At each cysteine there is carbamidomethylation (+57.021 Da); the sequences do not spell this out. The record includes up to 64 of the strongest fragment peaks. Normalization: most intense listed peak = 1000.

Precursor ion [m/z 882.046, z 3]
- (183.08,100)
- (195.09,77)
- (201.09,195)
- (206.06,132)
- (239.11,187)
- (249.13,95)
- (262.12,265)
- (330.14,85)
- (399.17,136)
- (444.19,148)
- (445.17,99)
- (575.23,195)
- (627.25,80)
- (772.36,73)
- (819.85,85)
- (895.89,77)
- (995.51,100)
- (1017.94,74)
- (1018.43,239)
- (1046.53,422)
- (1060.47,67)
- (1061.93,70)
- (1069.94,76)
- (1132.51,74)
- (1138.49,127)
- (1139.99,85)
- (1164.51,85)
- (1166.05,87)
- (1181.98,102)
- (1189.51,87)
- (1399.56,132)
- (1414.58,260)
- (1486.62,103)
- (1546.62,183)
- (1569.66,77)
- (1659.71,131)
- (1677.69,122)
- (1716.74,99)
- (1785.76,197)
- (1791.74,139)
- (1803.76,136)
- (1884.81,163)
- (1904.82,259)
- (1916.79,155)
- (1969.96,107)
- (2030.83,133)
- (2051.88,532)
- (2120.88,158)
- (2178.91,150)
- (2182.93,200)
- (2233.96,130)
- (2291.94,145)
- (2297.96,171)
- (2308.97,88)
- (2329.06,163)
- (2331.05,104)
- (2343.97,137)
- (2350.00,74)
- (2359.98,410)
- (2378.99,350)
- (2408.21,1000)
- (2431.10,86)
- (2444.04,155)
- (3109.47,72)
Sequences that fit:
- EAFNMFDNDRNGTICSHELGSVM, fairly high
Modifications: only the fixed ones | Elemental formula: C109H166N32O39S3 | Calculated mass: 2643.1152 Da | Share of listed intensity explained: 30% | Organism: Nematostella vectensis | Neutral mass: 2643.116 Da
Ions assigned: 2051.88: y18+, 2378.99: b21-NH3+, 1904.82: y17+, 2182.93: y19+, 201.09: b2+, 575.23: b5-H2O+, 2444.04: y21+, 444.19: b4-H2O+, 2291.94: b20-NH3+, 183.08: b2-H2O+, 445.17: b4-NH3+, 249.13: y2+, 2308.97: b20+, 330.14: b3-H2O+, 1139.99: y20-H2O++, 1069.94: b18++, 1017.94: y18-NH3++, 1132.51: y10+, 772.36: y7+

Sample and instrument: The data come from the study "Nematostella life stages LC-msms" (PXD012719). This one is from Nematostella vectensis. Protein cleavage by trypsin. Recorded on Q Exactive. Note that fragments of known charge are reported as if singly charged.